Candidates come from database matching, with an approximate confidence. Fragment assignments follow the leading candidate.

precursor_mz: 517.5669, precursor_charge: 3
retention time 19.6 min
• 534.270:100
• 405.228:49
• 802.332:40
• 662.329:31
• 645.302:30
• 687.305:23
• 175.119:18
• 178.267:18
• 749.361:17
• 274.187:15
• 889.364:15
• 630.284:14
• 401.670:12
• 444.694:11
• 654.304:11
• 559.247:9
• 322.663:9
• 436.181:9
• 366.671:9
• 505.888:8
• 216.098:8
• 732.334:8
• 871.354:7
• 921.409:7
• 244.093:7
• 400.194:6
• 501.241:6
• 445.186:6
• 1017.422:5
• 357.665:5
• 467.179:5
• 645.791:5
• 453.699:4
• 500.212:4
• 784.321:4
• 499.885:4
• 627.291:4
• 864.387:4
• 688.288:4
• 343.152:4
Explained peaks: y1 +R = 175.119, y2 +V = 274.187, y3 +M = 405.228, y4 +E = 534.270, y5 +Q = 662.329, y6 +S = 749.361, y7 +D = 864.387, y8 +G = 921.409, y11 2+ +RTE = 654.304, b2 +DQ = 244.093, b3 +R = 400.194, b4 +T = 501.241, b5 +E = 630.284, b6 +G = 687.305, b7 +D = 802.332, b7 2+ = 401.670, b8 +S = 889.364, b8 2+ = 445.186, b9 +Q = 1017.422, y5-NH3 = 645.302, y5-H2O 2+ = 322.663, y6-NH3 = 732.334, y6-NH3 2+ = 366.671, y11-NH3 2+ = 645.791, b7-H2O = 784.321, b8-H2O = 871.354, b8-H2O 2+ = 436.181, b9-H2O 2+ = 500.212, a2 = 216.098
Match: DQRTEGDSQEMVR
Confidence: very high
Not ruled out: none in contention
Backbone bonds with an ion: 11 of 12; Protein's organism: Homo sapiens; Neutral mass: 1549.679 Da; Residues the ladder does not order: D1-Q2

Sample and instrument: In terms of species, the sample is from Homo sapiens. The sample: material: recombinant IKKbeta with IkBalpha peptide. Proteolysis: trypsin. Measurements were performed with Orbitrap Fusion Lumos as the instrument.